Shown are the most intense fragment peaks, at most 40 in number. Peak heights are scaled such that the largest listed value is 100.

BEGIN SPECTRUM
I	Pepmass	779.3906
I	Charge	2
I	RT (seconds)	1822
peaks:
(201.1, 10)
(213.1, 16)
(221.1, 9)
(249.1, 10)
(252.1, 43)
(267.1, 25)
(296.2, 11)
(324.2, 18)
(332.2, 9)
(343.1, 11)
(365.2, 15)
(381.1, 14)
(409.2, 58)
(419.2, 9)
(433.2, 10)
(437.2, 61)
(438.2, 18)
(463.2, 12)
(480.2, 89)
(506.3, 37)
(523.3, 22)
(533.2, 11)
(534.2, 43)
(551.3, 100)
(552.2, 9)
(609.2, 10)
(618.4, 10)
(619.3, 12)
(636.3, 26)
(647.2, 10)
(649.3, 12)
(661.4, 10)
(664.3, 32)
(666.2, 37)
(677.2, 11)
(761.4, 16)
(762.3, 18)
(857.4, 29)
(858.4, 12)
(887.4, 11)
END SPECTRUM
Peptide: SIMAAAGVPVVEGYHG [55%]
Neutral mass: 1556.767 Da
Matched peaks:
  201.1 b2
  213.1 y2
  332.2 b3
  433.2 y4
  661.4 y6
  857.4 y8
  858.4 y8 13C

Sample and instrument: organism=Homo sapiens. Conditions of this sample: strain: HEK293A; material: cells; genotype: co-transfected NTD-RRP1B and CTD-PP1g split TurboID; treatment: biotin labeling; time: 4 h biotin labeling; extract: streptavidin affinity purification, on-bead digestion. The peptides come from proteins digested with trypsin. The peptide ions were fragmented by HCD; the mass spectrometer was LTQ Orbitrap. Fragment m/z values are accurate only to about 0.5.